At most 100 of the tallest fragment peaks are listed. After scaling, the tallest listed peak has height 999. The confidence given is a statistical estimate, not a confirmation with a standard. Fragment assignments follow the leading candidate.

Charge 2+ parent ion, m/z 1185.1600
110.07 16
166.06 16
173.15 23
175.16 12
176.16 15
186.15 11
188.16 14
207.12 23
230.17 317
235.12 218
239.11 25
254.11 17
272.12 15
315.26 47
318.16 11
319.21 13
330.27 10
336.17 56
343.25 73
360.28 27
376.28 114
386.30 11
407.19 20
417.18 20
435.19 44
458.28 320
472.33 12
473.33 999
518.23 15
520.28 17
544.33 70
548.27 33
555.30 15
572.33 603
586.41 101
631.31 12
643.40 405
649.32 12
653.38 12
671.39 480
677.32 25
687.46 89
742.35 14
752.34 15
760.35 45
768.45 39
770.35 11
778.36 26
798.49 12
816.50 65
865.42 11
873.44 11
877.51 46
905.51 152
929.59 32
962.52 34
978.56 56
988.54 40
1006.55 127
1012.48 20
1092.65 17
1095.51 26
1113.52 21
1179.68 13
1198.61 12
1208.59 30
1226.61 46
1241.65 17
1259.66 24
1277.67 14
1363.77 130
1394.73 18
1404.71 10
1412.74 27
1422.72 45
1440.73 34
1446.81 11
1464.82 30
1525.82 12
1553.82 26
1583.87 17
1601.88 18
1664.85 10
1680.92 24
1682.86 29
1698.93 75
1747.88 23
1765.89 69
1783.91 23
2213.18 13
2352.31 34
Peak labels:
y1 +K[TMT6plex]	376.28
y2 +P	473.33
y3 +L	586.41
y4 +T	687.46
y5 +E	816.50
y6 +I	929.59
y7 +Y	1092.65
y8 +S	1179.68
y10 +PS	1363.77
y11 +T	1464.82
y12 +H	1601.88
y13 +P	1698.93
b1 +[TMT6plex]-L	343.25
b2 +D	458.28
b3 +N	572.33
b4 +V	671.39
b5 +P	768.45
b6 +H	905.51
b7 +T	1006.55
b10 +PSS	1277.67
b11 +Y	1440.73
b12 +I	1553.82
b13 +E	1682.86
b14 +T	1783.91
y5-H2O	798.49
y11-H2O	1446.81
y12-H2O	1583.87
y13-H2O	1680.92
b3-NH3	555.30
b4-H2O	653.38
b7-H2O	988.54
b10-H2O	1259.66
b11-H2O	1422.72
b13-H2O	1664.85
b14-H2O	1765.89
a1	315.26
a3	544.33
a4	643.40
a6	877.51
a7	978.56
a11	1412.74
a12	1525.82
int(PH-CO)	207.12
int(PH)	235.12
int(HT)	239.11
int(PSS-H2O)	254.11
int(PSS)	272.12
int(PHT-H2O)	318.16
int(PHT)	336.17
int(PSSY)	435.19
int(PSSYI)	548.27
int(PSSYIE)	677.32
imm. H	110.07
tag ion	230.17
Putative peptide: [TMT6plex]-LDNVPHTPSSYIETLPK[TMT6plex]
Probability correct: 99%
Modified residues: a TMT 6/10/11-plex tag on the N-terminus and a TMT 6/10/11-plex tag on K17 | Monoisotopic mass: 2368.3044 Da | Error: +0.4 ppm | Cleavages seen: 15 of 16 | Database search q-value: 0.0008 | Taxon: Homo sapiens | Observed mass: 2368.305 Da

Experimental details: Organism: Homo sapiens. Protease: trypsin. Acquired on Q Exactive HF-X. Fragment m/z values are singly charged equivalents where a charge could be assigned, and as recorded otherwise.